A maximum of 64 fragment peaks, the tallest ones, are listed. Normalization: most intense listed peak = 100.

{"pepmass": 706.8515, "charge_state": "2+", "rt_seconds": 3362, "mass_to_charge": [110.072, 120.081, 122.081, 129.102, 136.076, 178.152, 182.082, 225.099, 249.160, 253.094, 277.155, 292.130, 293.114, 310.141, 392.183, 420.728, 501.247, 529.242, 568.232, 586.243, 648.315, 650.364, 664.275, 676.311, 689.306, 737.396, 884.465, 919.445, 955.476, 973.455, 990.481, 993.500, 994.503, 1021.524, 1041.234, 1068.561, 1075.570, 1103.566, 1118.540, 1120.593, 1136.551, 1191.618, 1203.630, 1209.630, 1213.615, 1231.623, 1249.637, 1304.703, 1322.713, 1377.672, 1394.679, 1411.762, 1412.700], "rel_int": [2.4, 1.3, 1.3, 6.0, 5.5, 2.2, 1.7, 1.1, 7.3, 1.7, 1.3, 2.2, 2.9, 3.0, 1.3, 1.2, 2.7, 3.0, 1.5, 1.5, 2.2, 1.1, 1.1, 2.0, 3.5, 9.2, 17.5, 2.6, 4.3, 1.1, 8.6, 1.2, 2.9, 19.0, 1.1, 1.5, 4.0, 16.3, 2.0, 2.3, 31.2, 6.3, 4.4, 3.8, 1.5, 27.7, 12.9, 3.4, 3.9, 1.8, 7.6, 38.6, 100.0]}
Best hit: YLDHFSRALQY (99%)
Mods: none | Theoretical neutral mass: 1411.6884 Da | Precursor mass error: -0.0 ppm | Intensity explained: 76% | Bonds covered: 10 of 10 | Precursor neutral mass: 1411.688 Da | Order taken from the database: none
Assigned peaks:
1412.700 → p
1136.551 → y9
1231.623 → b10
1021.524 → y8
884.465 → y7
1103.566 → b9
1249.637 → y10
737.396 → y6
990.481 → b8
249.160 → a2
136.076 → Imm-Y
1203.630 → a10
1075.570 → a9
310.141 → y2
529.242 → b4
293.114 → y2-NH3
501.247 → a4
919.445 → b7
110.072 → Imm-H
292.130 → y2-H2O
648.315 → a5
676.311 → b5
1118.540 → y9-H2O
253.094 → int(DH)
182.082 → y1
1213.615 → b10-H2O
120.081 → Imm-F
277.155 → b2
392.183 → b3
650.364 → y5
225.099 → int(DH-CO)
973.455 → b8-NH3

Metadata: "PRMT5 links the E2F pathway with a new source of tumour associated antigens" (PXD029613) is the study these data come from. Material from Homo sapiens was analysed. Sample conditions: strain: HCT116; material: colon cancer cells. Digestion enzyme: none used. Instrument | Orbitrap Fusion Lumos.